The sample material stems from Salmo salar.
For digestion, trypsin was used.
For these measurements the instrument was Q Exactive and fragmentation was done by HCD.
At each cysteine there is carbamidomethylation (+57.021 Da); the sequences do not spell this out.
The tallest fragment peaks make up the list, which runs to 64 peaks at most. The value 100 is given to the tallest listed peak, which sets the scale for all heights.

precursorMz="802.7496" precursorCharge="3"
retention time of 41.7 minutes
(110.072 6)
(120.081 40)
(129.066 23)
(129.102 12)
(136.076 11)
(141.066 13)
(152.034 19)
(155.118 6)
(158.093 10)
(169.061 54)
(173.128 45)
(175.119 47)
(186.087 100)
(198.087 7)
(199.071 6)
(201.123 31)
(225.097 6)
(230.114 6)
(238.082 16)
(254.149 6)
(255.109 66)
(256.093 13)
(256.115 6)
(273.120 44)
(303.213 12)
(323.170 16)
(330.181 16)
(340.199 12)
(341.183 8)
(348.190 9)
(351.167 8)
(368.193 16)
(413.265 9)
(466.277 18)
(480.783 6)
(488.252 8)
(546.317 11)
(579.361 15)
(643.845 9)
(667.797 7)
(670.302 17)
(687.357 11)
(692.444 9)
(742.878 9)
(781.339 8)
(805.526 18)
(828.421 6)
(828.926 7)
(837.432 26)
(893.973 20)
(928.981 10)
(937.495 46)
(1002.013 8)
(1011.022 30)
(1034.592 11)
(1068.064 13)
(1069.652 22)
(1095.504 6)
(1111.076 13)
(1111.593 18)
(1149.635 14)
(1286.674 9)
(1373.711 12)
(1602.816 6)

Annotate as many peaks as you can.
110.07: H immonium
120.08: F immonium
136.08: Y immonium
158.09: a2
169.06: b2-NH3
173.13: internal SL-CO
175.12: y1
186.09: b2
201.12: internal SL
225.10: internal SH
230.11: internal TQ
255.11: b3-H2O
256.09: b3-NH3
273.12: b3
303.21: y2
330.18: internal SLF-H2O
348.19: internal SLF
368.19: b4-H2O
466.28: y3
579.36: y4
643.85: y10++
687.36: y11++
692.44: y5
742.88: y12-NH3++
805.53: y6
828.42: y14-H2O++
828.93: y14-NH3++
837.43: y14++
893.97: y15++
928.98: y16-NH3++
937.50: y16++
1002.01: y17-H2O++
1011.02: y17++
1034.59: y8
1111.08: y19++
1149.64: y9
1286.67: y10
1373.71: y11
1602.82: y13

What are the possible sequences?
  GQSLFSLATQSHDNDLLLYKR	confident

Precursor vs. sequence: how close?
Theory gives m/z 802.7519; the error is then -2.9 ppm.

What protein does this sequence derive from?
Pentraxin family member (LOC100136583, P79905), residues 70 to 90; number of other genes with the same peptide: 1.

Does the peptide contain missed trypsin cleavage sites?
1, located after K20.

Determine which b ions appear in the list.
b2 and b3.